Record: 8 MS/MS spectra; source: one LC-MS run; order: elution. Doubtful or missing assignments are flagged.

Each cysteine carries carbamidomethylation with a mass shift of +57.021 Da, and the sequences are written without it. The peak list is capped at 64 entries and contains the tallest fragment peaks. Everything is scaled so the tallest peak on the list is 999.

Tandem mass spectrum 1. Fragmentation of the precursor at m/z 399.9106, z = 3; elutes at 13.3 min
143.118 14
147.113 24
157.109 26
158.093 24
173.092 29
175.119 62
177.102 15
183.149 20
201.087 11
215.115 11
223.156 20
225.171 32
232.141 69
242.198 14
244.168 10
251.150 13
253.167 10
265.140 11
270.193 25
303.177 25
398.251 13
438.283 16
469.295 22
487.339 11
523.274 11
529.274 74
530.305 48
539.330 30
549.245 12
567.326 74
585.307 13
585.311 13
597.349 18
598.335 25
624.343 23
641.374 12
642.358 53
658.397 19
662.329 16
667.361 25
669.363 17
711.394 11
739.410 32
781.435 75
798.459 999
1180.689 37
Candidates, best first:
* RLQAAGNAVK(me)R 40%
Fragment assignments: y1-H2O 157.109, y1-NH3 158.093, y1 175.119, a2 242.198, y4++ 244.168, b2-NH3 253.167, b2 270.193, b3 398.251, b4 469.295, y4 487.339, b6 597.349, y6-NH3 641.374, y6 658.397, b7 711.394

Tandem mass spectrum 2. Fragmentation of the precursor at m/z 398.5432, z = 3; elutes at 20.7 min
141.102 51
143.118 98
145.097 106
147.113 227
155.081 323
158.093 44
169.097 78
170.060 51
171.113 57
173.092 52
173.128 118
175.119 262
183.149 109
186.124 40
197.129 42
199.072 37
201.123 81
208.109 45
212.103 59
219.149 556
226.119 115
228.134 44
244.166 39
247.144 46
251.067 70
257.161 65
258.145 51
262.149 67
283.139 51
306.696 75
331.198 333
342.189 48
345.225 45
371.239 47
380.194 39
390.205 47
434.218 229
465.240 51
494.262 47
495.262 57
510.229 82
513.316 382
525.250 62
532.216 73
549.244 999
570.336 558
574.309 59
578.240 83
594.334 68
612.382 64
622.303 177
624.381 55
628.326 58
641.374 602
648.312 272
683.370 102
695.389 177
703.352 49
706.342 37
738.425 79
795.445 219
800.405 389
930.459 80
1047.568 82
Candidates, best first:
* FVQLKN(deam)NSDK 20%
* FVQLKNN(deam)SDK 20%
Localization is not certain.
Fragment assignments (first sequence): y1 147.113, a2 219.149, b2 247.144, y8-H2O++ 465.240, y5 578.240, y6 706.342, y8-NH3 930.459

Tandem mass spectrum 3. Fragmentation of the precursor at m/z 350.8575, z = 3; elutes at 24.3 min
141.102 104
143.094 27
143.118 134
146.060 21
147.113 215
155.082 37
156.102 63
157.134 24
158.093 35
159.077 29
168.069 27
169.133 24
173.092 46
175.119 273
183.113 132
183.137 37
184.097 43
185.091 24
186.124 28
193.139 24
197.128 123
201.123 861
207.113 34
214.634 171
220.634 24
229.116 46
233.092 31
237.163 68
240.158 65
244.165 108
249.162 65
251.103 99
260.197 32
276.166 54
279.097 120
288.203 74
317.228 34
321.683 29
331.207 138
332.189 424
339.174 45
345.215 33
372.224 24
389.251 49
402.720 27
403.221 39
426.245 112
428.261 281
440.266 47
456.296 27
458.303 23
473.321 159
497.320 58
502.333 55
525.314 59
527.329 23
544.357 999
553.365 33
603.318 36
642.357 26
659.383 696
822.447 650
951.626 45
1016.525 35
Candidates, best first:
* DLYDAGVK(me)R 90%
Explained intensity: 55%
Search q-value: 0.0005
Fragment assignments: y1-NH3 158.093, y1 175.119, a2 201.123, b2 229.116, y4++ 237.163, internal-YD-CO 251.103, internal-YD 279.097, y2 317.228, y6-NH3++ 321.683, y7-H2O++ 402.720, y4-NH3 456.296, y4 473.321, y5-NH3 527.329, y5 544.357, y6-NH3 642.357, y6 659.383, y7 822.447

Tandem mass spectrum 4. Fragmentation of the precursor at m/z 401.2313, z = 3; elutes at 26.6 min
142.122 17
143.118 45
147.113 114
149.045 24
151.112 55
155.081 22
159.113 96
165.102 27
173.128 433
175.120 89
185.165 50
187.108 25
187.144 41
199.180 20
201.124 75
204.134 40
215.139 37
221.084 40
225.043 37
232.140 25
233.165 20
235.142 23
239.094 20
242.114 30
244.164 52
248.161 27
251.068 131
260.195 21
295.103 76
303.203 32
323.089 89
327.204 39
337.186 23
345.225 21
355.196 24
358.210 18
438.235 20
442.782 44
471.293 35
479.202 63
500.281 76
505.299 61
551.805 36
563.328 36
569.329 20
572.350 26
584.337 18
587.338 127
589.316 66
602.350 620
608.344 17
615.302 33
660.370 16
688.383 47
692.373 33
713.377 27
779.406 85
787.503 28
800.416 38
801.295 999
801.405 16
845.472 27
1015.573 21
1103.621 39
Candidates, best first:
* VSGLGEK(me)VDVGK 30%
Fragment assignments: y1 147.113, a2 159.113, b2 187.108, y2 204.134, y3 303.203, y11++ 551.805, y8 845.472, y10 1015.573

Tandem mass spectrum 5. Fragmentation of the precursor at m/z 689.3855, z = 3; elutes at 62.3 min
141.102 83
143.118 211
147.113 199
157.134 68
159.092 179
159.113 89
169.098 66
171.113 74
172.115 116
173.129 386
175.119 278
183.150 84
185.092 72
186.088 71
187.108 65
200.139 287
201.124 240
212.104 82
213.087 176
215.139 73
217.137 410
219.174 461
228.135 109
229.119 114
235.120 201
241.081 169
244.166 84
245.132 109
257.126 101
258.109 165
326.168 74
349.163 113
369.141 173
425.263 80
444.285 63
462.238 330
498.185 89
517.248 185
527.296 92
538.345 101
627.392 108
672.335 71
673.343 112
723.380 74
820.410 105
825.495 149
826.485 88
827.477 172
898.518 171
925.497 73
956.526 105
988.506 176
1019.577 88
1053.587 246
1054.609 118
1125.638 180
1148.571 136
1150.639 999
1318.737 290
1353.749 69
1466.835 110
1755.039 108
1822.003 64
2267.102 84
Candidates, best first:
* MIAGQVLDINLAAEPK(me)VNR 35%
Fragment assignments: y1 175.119, a2 217.137, b2 245.132, internal-AGQ 257.126, y5 627.392, y7 827.477, y8 898.518, y10 1125.638, b11-H2O 1150.639, y12 1353.749, y13 1466.835, y17 1822.003

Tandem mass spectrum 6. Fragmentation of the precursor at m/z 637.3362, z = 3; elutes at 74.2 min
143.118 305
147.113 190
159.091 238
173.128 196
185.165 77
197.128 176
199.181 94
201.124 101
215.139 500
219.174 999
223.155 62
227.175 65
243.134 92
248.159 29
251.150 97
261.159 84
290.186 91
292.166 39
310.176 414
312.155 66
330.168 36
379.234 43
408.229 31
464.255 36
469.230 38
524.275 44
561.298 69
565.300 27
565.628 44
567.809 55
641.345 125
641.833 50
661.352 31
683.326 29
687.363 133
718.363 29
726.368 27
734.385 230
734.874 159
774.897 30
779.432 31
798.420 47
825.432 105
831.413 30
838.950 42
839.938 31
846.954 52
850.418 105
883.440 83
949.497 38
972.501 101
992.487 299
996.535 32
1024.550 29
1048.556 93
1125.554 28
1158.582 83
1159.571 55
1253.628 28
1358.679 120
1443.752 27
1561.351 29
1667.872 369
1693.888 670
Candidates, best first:
* EISLWFK(me)PEELVDYK 90%
Explained intensity: 37%
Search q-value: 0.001
Fragment assignments: y1 147.113, Imm-W 159.091, a2 215.139, b2 243.134, y2-H2O 292.166, y2 310.176, b3-H2O 312.155, b3 330.168, internal-PEEL 469.230, y4 524.275, y9++ 567.809, y10++ 641.345, internal-PEELVD 683.326, y11++ 734.385, y13-H2O++ 825.432, y8 992.487, y13 1667.872

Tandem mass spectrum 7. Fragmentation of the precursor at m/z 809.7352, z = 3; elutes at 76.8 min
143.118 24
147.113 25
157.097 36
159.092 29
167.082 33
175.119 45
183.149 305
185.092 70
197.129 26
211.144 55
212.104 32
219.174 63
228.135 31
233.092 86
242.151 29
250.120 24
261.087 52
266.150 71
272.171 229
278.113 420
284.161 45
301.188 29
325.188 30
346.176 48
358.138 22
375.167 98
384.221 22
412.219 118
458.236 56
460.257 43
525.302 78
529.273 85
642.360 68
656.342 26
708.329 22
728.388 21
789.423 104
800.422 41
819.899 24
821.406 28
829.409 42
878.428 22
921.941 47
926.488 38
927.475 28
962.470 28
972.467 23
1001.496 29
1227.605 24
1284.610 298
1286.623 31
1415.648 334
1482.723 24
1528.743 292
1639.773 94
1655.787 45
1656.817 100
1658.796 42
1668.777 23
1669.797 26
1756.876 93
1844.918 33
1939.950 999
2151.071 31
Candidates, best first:
* YNPIPSVQLMGN(-nh3)GFHFLAGEPR 70%
Fragment assignments: internal-PS-CO 157.097, internal-PS-H2O 167.082, y1 175.119, internal-PI-CO 183.149, internal-PS 185.092, internal-PI 211.144, internal-NP 212.104, internal-VQ 228.135, internal-QL 242.151, a2 250.120, b2-NH3 261.087, internal-PSV-H2O 266.150, y2 272.171, b2 278.113, internal-PSV 284.161, internal-NPI 325.188, b3-NH3 358.138, b3 375.167, internal-PSVQ 412.219, y4 458.236, internal-PSVQL 525.302, y5 529.273, y6 642.360, internal-PSVQLM 656.342, y13++ 708.329, y7 789.423, b15++ 819.899, y16++ 878.428, y17++ 921.941, y8 926.488, y11 1227.605, y12 1284.610, y13 1415.648, y14 1528.743, y15-NH3 1639.773, y15 1656.817, y18 1939.950

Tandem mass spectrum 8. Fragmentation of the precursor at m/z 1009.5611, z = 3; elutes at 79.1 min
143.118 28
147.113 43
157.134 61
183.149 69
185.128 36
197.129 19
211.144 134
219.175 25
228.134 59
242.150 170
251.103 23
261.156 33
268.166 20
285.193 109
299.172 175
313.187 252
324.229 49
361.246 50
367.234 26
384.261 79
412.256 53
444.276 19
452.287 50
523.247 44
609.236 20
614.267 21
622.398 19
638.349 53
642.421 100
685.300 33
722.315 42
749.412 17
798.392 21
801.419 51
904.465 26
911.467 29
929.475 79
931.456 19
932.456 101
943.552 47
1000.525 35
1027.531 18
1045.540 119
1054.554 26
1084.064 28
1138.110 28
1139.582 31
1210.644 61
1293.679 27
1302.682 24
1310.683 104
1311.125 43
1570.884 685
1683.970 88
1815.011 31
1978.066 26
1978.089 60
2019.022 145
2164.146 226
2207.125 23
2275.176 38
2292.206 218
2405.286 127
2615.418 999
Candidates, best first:
* AIGAVPLIQGEYMIPCEK(me)VSTLPAITLK 70%
* AIGAVPLIQGEYMIPCE(me)KVSTLPAITLK 10%
Localization is not certain.
Fragment assignments (first sequence): y1 147.113, a2 157.134, internal-PL-CO 183.149, b2 185.128, internal-VP 197.129, internal-PL 211.144, internal-GAV 228.134, b3 242.150, internal-AVP 268.166, a4 285.193, internal-IQG 299.172, b4 313.187, internal-PLI 324.229, y3 361.246, a5 384.261, b5 412.256, internal-PLIQ 452.287, b7 622.398, internal-PLIQGE 638.349, y6 642.421, y18-NH3++ 1045.540, y14 1570.884, y15 1683.970, y16 1815.011, y17 1978.066, y19 2164.146, y20-NH3 2275.176, y20 2292.206, y21 2405.286, y23 2615.418

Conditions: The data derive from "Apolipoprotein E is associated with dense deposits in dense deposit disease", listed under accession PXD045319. Source organism: Homo sapiens. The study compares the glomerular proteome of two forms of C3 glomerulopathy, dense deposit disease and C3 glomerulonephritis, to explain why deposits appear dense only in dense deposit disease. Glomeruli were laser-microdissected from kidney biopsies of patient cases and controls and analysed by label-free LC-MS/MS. Sample conditions: material: laser-microdissected glomeruli (FFPE kidney biopsy); clinical group: C3 glomerulonephritis. Peptides were generated by digestion with trypsin.